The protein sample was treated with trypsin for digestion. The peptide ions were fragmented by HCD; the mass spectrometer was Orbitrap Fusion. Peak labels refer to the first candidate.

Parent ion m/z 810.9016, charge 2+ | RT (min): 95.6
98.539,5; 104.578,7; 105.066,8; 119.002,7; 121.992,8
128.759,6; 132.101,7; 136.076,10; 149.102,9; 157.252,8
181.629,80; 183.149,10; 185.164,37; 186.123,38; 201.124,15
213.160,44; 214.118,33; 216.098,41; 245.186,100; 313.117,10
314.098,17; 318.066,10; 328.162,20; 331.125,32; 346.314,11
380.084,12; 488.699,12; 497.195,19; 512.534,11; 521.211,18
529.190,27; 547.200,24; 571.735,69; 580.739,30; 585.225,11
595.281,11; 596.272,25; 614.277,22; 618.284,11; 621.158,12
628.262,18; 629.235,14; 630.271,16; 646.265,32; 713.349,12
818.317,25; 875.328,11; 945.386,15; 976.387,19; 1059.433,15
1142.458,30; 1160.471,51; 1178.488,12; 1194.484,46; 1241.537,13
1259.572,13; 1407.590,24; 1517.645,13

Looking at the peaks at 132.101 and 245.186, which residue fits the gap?
The peaks are 113.085 apart, matching leucine or isoleucine (L/I) with residue mass 113.084.

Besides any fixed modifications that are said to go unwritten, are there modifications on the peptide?
No, none to report.

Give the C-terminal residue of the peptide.
L/I = leucine or isoleucine.

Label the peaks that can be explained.
y1 +L 132.101 | y2 +L 245.186 | b2 +SQ 216.098 | b3 +D 331.125 | b5 +SE 547.200 | b6 +V 646.265 | b8 +GD 818.317 | b10 +GT 976.387 | b12 +TT 1178.488 | b3-H2O 313.117 | b3-NH3 314.098 | b5-H2O 529.190 | b6-H2O 628.262 | b6-NH3 629.235 | b11-H2O 1059.433 | b12-H2O 1160.471

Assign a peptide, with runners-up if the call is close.
SQDSEVGDGTTTVVLL
P(correct): 0.99

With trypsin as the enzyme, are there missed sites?
No missed cleavages.